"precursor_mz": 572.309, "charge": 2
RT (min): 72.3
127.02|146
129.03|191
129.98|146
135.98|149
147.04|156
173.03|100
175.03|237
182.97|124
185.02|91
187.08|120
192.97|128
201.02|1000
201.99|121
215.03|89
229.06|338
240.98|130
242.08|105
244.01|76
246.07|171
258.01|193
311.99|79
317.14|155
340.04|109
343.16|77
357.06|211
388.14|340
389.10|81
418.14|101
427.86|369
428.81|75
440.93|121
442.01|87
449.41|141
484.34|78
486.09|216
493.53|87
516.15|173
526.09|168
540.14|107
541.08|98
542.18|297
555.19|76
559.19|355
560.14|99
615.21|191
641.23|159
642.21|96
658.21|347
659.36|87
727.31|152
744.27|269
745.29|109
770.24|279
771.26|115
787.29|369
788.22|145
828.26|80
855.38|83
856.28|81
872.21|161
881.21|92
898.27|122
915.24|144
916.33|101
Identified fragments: 175.03 = y1 | 246.07 = y2 | 317.14 = y3 | 388.14 = y4 | 559.19 = y5 | 658.21 = y6 | 787.29 = y7 | 229.06 = b2 | 357.06 = b3 | 486.09 = b4 | 898.27 = b8 | 542.18 = y5-NH3 | 641.23 = y6-NH3 | 340.04 = b3-NH3 | 201.02 = a2 | 389.10 = y4 isotope | 560.14 = y5 isotope | 659.36 = y6 isotope | 788.22 = y7 isotope
Proposed sequence: DLQEVK[+43.0058]AAAR
ID confidence: 0.90
Modified residues: carbamylation on K6 | Explained intensity: 45% | Cleavages seen: 8 of 9 | Residues whose order the peaks leave open: D1-L2

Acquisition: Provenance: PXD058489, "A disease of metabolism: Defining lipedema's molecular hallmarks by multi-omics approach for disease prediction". The sample was prepared from Homo sapiens. Conditions of this sample: run type: fraction series; material: subcutaneous adipose tissue; fraction: gel slice 1. Digestion protease: trypsin. The data come from Orbitrap Fusion Lumos. MS2 resolution: low (0.5 m/z tolerance).